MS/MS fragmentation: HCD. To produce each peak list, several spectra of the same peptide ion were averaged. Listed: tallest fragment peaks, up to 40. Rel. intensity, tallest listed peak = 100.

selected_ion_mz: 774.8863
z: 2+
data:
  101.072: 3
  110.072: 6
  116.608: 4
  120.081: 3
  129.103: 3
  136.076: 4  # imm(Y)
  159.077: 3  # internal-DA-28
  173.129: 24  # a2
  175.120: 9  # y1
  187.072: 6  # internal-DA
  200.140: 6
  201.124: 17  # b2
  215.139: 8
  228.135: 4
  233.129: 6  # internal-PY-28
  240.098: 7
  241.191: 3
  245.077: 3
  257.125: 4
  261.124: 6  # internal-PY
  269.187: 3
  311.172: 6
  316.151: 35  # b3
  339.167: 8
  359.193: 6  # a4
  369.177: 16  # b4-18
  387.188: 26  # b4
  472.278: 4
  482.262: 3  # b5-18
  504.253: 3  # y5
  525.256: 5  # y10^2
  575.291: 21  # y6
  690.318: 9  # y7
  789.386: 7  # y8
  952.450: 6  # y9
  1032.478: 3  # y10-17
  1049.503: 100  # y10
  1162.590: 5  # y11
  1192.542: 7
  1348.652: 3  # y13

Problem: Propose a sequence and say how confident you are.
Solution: SIDALPYVDAGSNAR (prob. 0.99)

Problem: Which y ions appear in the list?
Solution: y1, y5, y6, y7, y8, y9, y10, y11 and y13.

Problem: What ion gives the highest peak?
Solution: The peak at m/z 1049.503 belongs to y10, i.e. the last 10 residues (PYVDAGSNAR), charge 1+.